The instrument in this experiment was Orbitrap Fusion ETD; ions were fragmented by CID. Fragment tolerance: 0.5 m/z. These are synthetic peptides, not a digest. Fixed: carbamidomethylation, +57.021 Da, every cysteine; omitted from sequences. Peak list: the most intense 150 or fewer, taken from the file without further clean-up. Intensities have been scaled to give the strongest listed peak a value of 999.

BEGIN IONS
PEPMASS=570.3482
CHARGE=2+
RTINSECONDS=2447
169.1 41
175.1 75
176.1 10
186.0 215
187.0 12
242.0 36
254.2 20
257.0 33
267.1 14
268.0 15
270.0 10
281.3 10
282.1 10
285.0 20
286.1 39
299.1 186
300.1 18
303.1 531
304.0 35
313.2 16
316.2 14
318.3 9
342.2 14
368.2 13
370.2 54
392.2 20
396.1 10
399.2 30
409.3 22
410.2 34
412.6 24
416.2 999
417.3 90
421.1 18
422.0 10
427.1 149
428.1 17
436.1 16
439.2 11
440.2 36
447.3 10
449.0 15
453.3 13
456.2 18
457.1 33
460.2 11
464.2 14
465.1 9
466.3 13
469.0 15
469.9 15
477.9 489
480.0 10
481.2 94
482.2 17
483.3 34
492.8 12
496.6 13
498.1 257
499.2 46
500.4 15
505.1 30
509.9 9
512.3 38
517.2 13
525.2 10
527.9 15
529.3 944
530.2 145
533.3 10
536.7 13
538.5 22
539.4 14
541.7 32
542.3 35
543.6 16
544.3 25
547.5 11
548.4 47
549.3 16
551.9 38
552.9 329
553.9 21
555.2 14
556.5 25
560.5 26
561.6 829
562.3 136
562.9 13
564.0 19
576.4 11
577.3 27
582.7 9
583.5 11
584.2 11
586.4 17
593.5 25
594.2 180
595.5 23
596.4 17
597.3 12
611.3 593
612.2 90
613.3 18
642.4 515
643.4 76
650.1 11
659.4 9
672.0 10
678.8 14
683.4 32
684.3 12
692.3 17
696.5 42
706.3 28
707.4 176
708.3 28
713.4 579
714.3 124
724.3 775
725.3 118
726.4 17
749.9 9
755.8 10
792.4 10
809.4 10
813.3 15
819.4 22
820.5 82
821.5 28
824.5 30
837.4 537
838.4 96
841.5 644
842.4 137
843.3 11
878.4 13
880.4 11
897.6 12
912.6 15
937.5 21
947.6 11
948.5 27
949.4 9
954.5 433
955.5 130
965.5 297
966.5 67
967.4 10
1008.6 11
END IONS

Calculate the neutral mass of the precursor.
From (m/z − 1.00728) × 2 we get 1138.682 Da.

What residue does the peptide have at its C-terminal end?
That is arginine (R).

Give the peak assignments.
175.1 [y1], 303.1 [y2], 416.2 [y3], 529.3 [y4], 642.4 [y5], 713.4 [y6], 841.5 [y7], 954.5 [y8], 477.9 [y8 2+], 186.0 [b2], 299.1 [b3], 427.1 [b4], 498.1 [b5], 611.3 [b6], 724.3 [b7], 837.4 [b8], 965.5 [b9], 285.0 [y2-H2O], 286.1 [y2-NH3], 512.3 [y4-NH3], 169.1 [b2-NH3], 409.3 [b4-H2O], 410.2 [b4-NH3], 481.2 [b5-NH3], 594.2 [b6-NH3], 706.3 [b7-H2O], 707.4 [b7-NH3], 819.4 [b8-H2O], 820.5 [b8-NH3], 948.5 [b9-NH3], 561.6 [precursor-H2O 2+], 562.3 [precursor-NH3 2+], 417.3 [y3 iso1], 428.1 [b4 iso1], 482.2 [b5-NH3 iso1], 499.2 [b5 iso1], 530.2 [y4 iso1], 612.2 [b6 iso1], 643.4 [y5 iso1], 708.3 [b7-NH3 iso1], 714.3 [y6 iso1], 725.3 [b7 iso1], 821.5 [b8-NH3 iso1], 838.4 [b8 iso1], 842.4 [y7 iso1], 949.4 [b9-NH3 iso1], 955.5 [y8 iso1], 966.5 [b9 iso1]

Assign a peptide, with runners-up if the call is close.
GQLQALLLQR
Estimated probability: 0.99

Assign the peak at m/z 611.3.
m/z 611.3 is labelled b6, which refers to the first 6 residues (GQLQAL), charge 1+.

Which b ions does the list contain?
b2, b3, b4, b5, b6, b7, b8 and b9.

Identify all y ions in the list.
y1, y2, y3, y4, y5, y6, y7 and y8.

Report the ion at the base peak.
m/z 416.2 = y3; the last 3 residues (LQR), charge 1+.